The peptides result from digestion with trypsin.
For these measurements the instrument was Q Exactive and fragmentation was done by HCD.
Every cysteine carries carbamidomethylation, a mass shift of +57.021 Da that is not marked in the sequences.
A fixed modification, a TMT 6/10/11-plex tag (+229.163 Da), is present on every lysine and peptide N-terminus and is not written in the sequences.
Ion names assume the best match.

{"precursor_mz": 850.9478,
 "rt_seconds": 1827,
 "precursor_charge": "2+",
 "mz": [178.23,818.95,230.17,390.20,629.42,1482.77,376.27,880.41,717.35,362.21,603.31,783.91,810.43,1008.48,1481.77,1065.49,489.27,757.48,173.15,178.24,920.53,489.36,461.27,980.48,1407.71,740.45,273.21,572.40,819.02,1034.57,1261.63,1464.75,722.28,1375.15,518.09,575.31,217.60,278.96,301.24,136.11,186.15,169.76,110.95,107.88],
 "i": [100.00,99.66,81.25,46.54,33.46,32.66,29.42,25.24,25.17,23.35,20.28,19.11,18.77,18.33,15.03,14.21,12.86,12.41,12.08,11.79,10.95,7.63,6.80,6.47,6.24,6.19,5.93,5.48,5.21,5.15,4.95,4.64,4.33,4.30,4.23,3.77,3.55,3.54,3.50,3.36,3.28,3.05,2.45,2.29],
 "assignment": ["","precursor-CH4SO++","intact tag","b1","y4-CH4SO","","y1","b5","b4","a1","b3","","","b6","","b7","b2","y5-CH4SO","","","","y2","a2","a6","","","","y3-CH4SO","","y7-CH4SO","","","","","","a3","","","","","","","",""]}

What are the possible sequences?
CVNNYQGM(+15.99)LK
How sure: 0.99